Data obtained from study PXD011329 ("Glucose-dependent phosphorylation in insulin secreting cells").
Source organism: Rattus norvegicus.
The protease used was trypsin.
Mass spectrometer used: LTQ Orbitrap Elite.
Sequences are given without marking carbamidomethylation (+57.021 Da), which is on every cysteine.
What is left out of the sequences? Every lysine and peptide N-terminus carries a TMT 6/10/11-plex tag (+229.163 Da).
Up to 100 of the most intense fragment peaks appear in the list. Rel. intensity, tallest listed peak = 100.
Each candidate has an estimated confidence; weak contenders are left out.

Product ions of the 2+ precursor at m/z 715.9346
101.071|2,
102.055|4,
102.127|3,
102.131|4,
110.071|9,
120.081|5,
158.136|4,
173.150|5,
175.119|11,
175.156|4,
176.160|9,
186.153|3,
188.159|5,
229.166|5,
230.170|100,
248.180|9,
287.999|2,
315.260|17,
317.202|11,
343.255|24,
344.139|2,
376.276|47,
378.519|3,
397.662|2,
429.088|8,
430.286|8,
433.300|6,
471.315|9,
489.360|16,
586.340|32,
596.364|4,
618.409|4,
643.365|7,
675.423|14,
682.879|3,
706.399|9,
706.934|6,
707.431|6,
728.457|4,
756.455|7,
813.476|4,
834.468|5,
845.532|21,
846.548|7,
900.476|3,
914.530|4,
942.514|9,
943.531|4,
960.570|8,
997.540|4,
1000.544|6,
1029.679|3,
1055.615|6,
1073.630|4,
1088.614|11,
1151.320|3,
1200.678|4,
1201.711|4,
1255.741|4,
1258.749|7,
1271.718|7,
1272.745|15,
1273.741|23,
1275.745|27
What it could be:
1. IQDGLGELK | 99%
PTMs: only the fixed ones
Mass error: +0.0 ppm
Matched intensity: 57%
Bonds covered: 8 of 8
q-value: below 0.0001
Source protein: Cullin-1 (Cul1, A0A8I5Y0H0)
Location: 329-337
Species: Rattus norvegicus
Peaks accounted for: 230.17 [tag ion]; 376.28 [y1]; 586.34 [b3]; 343.26 [b1]; 845.53 [y6]; 315.26 [a1]; 489.36 [y2]; 675.42 [y4]; 1088.61 [y8]; 942.51 [b7]; 471.32 [b2]; 960.57 [y7]; 643.37 [b4]; 756.46 [b5]; 707.43 [precursor-NH3(2+)]; 706.93 [precursor-H2O(2+)]; 618.41 [y3]; 943.53 [y7-NH3]; 102.06 [imm(E)]; 728.46 [a5]; 813.48 [b6]; 101.07 [imm(Q)]